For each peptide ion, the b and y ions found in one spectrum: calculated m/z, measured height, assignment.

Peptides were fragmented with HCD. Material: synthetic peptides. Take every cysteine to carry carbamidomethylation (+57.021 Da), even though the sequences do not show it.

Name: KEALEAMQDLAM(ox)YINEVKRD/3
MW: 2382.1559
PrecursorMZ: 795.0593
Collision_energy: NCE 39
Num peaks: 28
134.045 5 y1
258.145 15 b2
290.146 27 y2
329.182 16 b3
380.701 5 y6++
387.197 5 b7++
418.241 25 y3
437.243 7 y7++
442.266 17 b4
451.226 4 b8++
508.740 15 b9++
517.309 39 y4
518.775 5 y8++
565.282 4 b10++
571.309 25 b5
592.292 4 y9++
642.346 41 b6
646.352 25 y5
760.395 100 y6
773.386 33 b7
873.479 60 y7
901.445 8 b8
1016.472 55 b9
1036.542 49 y8
1129.556 8 b10
1183.578 9 y9
1200.593 12 b11
1254.615 4 y10

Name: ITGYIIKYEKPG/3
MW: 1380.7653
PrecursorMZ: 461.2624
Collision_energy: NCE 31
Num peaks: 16
173.092 100 y2
215.139 11 b2
301.187 12 y3
361.198 5 y6++
417.740 5 y7++
430.230 4 y4
435.224 20 b4
474.282 7 y8++
548.308 7 b5
555.813 6 y9++
584.324 16 y10++
593.293 12 y5
634.848 26 y11++
721.388 20 y6
834.472 15 y7
947.556 5 y8

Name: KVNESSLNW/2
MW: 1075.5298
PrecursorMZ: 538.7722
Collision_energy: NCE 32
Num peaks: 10
205.097 100 y1
228.171 7 b2
319.140 45 y2
342.214 10 b3
432.224 2 y3
471.256 20 b4
558.288 14 b5
645.320 64 b6
758.404 58 b7
872.447 71 b8

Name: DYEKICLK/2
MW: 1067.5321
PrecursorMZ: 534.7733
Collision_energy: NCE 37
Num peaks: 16
147.113 52 y1
260.197 37 y2
279.098 57 b2
331.207 8 y5++
395.728 7 y6++
408.140 12 b3
420.228 100 y3
477.260 28 y7++
533.312 69 y4
536.235 5 b4
649.319 11 b5
661.407 53 y5
790.449 51 y6
809.350 8 b6
922.434 1 b7
953.512 2 y7

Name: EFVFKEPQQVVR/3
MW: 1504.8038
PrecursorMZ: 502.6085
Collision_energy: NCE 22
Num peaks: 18
175.119 2 y1
251.161 2 y4++
274.187 5 y2
277.118 10 b2
363.716 9 y6++
373.256 11 y3
376.187 2 b3
428.238 1 y7++
439.226 2 b7++
492.285 46 y8++
501.314 23 y4
503.256 2 b8++
565.819 100 y9++
615.354 42 y10++
629.373 1 y5
688.888 2 y11++
726.426 7 y6
855.468 4 y7

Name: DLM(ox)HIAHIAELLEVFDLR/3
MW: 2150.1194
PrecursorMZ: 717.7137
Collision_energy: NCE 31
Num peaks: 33
175.119 7 y1
229.118 6 b2
288.203 64 y2
376.154 3 b3
403.230 6 y3
417.700 45 b7++
474.242 20 b8++
509.761 30 b9++
513.213 6 b4
550.298 22 y4
574.282 100 b10++
626.297 8 b5
630.824 39 b11++
649.367 33 y5
687.366 6 b12++
697.334 12 b6
727.904 2 y12++
751.887 10 b13++
763.422 1 y13++
778.409 59 y6
801.421 1 b14++
834.393 25 b7
888.494 5 y15++
891.493 42 y7
947.477 5 b8
962.011 1 y16++
1004.578 16 y8
1018.514 2 b9
1133.620 15 y9
1147.556 8 b10
1204.657 19 y10
1260.641 4 b11
1317.741 3 y11

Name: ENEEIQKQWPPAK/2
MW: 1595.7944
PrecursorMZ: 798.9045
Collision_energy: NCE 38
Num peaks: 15
147.113 13 y1
218.150 7 y2
244.093 17 b2
315.203 44 y3
373.135 13 b3
412.255 100 y4
502.178 9 b4
598.335 11 y5
615.262 5 b5
726.393 4 y6
854.488 8 y7
982.547 6 y8
999.474 5 b8
1095.631 3 y9
1224.674 3 y10

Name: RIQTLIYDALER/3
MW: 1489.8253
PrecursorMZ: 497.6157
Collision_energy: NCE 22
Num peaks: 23
175.119 3 y1
250.153 4 b4++
302.158 2 y5++
304.162 7 y2
306.695 19 b5++
363.237 9 b6++
383.690 37 y6++
398.251 4 b3
417.246 16 y3
440.232 10 y7++
444.769 3 b7++
488.283 30 y4
499.299 36 b4
502.282 3 b8++
537.801 2 b9++
603.310 62 y5
612.383 100 b5
725.467 75 b6
766.373 98 y6
879.457 29 y7
888.530 4 b7
1003.557 3 b8
1074.594 2 b9

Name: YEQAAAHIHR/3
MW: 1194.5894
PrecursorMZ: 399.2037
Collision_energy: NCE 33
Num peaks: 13
175.119 85 y1
281.664 53 y4++
293.113 16 b2
312.178 87 y2
317.183 37 y5++
352.701 24 y6++
388.220 37 y7++
425.262 100 y3
516.770 8 y9++
562.321 77 y4
633.358 71 y5
704.395 73 y6
775.432 69 y7

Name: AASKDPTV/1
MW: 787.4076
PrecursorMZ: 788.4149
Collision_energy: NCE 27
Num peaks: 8
316.187 7 y3
358.208 8 b4
431.214 10 y4
473.235 100 b5
559.309 6 y5
570.288 4 b6
646.341 9 y6
671.336 14 b7

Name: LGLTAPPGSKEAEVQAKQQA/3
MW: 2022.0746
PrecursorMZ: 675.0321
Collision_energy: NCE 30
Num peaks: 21
171.113 8 b2
218.114 3 y2
284.197 9 b3
346.172 8 y3
385.245 7 b4
456.282 12 b5
474.267 7 y4
545.304 9 y5
673.363 5 y6
675.867 15 b14++
687.355 1 y13++
735.881 12 y14++
739.896 13 b15++
772.431 3 y7
775.415 6 b16++
784.407 100 y15++
819.926 13 y16++
870.450 8 y17++
901.474 1 y8
955.503 4 y19++
1470.755 1 y14

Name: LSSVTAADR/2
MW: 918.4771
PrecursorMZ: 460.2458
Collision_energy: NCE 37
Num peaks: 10
175.119 53 y1
201.123 16 b2
288.155 5 b3
290.146 3 y2
361.183 11 y3
432.220 21 y4
533.268 100 y5
632.336 15 y6
719.368 45 y7
806.400 38 y8